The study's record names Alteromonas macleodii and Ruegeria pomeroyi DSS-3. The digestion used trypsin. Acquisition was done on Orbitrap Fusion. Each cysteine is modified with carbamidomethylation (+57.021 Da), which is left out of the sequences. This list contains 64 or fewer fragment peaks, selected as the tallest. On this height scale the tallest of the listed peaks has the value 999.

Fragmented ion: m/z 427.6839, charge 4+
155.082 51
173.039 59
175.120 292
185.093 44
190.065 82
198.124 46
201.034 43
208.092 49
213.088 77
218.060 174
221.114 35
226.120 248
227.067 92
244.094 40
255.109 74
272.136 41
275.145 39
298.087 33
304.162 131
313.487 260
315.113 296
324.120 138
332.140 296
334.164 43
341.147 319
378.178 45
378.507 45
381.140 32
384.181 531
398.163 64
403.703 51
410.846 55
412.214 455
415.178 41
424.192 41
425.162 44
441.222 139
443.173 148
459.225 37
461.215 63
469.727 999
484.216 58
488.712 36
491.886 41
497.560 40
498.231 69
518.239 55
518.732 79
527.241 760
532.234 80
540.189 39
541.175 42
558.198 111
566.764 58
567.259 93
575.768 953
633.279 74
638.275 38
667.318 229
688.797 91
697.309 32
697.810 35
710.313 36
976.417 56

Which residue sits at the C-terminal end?
Arginine, written R.

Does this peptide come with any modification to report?
Nope.

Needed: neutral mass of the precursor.
Subtract 1.00728 from the m/z and multiply the result by 4: 1706.706 Da.

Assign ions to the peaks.
y1+ +R 175.120, y2+ +E 304.162, y3+ +H 441.222, y3++ 221.114, y5+ +PE 667.318, y5++ 334.164, y6++ +R 412.214, y6+++ 275.145, y7++ +D 469.727, y7+++ 313.487, y8++ +D 527.241, y9++ +P 575.768, y9+++ 384.181, y10++ +D 633.279, y11++ +Q 697.309, y12+++ +P 497.560, b2+ +CG 218.060, b3+ +P 315.113, b4+ +Q 443.173, b5+ +D 558.198, y3-NH3+ 424.192, y6-NH3++ 403.703, y7-NH3++ 461.215, y8-H2O++ 518.239, y8-NH3++ 518.732, y9-H2O++ 566.764, y9-NH3++ 567.259, y11-NH3++ 688.797, b4-H2O+ 425.162, b5-H2O+ 540.189, b5-NH3+ 541.175, a2+ 190.065, a4+ 415.178, GP internal 155.082, DP-CO internal 185.093, PQ-CO internal 198.124, DP internal 213.088, PQ internal 226.120, QD internal 244.094, DR internal 272.136, PQD internal 341.147, PDDR internal 484.216, DRPE internal 498.231, PDDRPE internal 710.313, y11++ isotope 697.810

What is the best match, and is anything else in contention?
CGPQDPDDRPEHER
Confidence: very strong
Close rivals: none

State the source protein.
L-asparaginase, thermolabile family (SPO3349, Q5LN63, Ruegeria pomeroyi), residues 107 to 120.